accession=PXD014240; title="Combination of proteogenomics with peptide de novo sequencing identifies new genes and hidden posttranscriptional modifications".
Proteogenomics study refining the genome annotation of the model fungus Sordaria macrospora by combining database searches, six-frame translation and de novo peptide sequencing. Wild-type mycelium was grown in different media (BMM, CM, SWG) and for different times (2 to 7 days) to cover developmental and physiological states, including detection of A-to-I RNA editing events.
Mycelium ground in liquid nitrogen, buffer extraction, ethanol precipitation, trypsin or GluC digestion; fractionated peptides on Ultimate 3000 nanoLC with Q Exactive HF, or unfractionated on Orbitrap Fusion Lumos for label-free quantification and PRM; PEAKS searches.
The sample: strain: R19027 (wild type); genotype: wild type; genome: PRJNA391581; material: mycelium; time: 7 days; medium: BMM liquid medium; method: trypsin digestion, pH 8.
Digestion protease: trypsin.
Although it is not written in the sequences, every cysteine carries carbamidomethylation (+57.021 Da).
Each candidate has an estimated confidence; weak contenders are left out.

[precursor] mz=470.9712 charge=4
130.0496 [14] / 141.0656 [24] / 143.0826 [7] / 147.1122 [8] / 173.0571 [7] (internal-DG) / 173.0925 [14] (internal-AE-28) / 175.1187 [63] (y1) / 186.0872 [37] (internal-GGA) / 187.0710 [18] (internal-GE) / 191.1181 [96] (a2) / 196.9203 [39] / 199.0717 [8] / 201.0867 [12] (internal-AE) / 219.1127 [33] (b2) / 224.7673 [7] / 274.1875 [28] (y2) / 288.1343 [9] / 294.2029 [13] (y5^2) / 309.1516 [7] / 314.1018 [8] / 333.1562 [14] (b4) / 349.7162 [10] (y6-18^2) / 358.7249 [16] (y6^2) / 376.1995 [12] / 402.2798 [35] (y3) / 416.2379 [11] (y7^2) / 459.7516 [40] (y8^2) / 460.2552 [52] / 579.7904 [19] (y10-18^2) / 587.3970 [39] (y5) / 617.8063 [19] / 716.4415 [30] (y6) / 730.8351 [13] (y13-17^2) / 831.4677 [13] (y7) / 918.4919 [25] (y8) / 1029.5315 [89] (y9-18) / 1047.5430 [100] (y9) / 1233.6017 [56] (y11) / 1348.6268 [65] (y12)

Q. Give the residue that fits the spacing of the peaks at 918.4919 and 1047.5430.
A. It works out to 129.0511, which fits glutamate (E) (residue mass 129.0426).

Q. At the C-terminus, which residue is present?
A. It is arginine (R).

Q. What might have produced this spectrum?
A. AFGGAEDGEESDEGKKVR
Confidence: 0.99

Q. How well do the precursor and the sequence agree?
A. Since the calculated m/z is 470.9710, the error works out to +0.5 ppm.